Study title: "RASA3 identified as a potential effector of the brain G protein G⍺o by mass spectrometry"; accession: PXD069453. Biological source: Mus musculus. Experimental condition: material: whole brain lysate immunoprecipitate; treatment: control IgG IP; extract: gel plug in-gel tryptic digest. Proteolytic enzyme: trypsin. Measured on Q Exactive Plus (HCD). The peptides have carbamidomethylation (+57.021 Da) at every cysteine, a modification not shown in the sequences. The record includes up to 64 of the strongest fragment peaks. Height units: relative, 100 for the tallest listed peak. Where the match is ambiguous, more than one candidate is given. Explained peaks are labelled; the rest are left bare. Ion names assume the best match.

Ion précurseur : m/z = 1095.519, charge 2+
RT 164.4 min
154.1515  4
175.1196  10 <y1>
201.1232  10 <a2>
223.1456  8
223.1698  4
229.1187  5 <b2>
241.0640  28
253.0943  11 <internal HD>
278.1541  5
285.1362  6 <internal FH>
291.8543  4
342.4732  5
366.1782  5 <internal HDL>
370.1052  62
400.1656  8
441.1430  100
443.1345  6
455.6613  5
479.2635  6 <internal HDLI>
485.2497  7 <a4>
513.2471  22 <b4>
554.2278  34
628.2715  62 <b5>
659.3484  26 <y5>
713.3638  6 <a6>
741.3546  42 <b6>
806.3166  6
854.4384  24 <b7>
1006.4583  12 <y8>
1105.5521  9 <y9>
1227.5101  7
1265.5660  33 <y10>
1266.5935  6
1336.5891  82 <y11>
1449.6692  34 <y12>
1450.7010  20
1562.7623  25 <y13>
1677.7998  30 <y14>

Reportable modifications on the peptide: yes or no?
Modifications to report: none.

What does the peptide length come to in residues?
18 residues long.

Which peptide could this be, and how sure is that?
1) DIFHDLIACVTMDNLQER	0.99

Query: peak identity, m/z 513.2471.
Peak m/z 513.2471 -> b4: the first 4 residues (DIFH), charge 1+.

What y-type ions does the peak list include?
y1, y5, y8, y9, y10, y11, y12, y13 and y14.